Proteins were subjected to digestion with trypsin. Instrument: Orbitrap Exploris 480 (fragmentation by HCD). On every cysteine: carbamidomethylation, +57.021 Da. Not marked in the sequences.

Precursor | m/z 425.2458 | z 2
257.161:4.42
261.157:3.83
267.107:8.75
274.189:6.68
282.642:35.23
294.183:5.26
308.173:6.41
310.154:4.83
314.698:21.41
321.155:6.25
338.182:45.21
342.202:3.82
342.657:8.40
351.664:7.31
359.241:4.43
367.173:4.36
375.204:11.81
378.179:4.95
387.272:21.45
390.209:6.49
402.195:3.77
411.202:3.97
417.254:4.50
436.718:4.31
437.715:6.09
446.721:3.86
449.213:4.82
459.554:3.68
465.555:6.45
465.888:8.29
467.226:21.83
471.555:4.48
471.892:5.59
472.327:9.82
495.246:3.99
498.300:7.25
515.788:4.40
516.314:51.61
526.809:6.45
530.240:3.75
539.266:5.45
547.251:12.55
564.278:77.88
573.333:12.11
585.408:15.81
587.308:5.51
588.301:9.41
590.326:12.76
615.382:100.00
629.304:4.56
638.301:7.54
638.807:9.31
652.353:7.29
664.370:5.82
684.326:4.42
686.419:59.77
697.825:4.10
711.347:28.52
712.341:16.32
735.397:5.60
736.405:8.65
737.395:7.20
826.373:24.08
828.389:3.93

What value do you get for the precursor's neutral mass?
848.477 Da; that is (m/z − 1.00728) times 2.

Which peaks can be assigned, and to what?
y2-17 at 257.161; y2 at 274.189; VEL internal at 342.202; y3 at 387.272; y4-18 at 498.300; y4 at 516.314; y5 at 615.382; y6 at 686.419

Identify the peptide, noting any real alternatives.
YAVELVR (98%)
Further peaks fit a co-eluting peptide: LVAHTGYKDFPEYR (4+), giving y2 at 338.182; y3 at 467.226; y4 at 564.278; y5 at 711.347; y6 at 826.373